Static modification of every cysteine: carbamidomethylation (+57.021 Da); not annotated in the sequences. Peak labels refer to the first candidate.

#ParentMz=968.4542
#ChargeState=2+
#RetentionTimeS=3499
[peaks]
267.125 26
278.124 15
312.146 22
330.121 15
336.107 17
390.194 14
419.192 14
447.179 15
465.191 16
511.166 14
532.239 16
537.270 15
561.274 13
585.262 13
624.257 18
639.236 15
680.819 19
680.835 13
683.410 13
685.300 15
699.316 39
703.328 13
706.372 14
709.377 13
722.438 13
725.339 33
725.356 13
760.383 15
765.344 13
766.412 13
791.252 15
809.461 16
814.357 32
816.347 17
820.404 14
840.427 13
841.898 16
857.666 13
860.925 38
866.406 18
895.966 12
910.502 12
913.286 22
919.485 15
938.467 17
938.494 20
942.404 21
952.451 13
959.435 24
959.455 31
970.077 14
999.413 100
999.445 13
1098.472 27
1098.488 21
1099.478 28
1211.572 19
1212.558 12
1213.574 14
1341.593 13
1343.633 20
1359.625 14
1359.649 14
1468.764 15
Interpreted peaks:
- b4-18, 447.179
- b4, 465.191
- y5, 699.316
- b6, 725.356
- y6, 814.357
- b7-18, 820.404
- b8-18, 919.485
- y7, 942.404
- p-18(2+), 959.455
- y8, 999.413
- y9, 1098.488
- y10, 1211.572
- y11-17, 1341.593
Proposed peptide: ESTFLFLVGQDDHNWK
Confidence in the match: 90%
Competing matches: nothing close
Formula: C89H126N22O27
Calculated monoisotopic mass: 1934.9163 Da
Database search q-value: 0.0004
Precursor neutral mass: 1934.894 Da
Residues the ladder does not order: E1-F4, L5-F6, D12-K16

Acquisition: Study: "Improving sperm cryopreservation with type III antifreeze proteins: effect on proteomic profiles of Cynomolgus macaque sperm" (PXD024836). Conditions of this sample: organism: Macaca fascicularis; material: sperm. Peptides were generated by digestion with trypsin. Acquisition instrument: timsTOF Pro.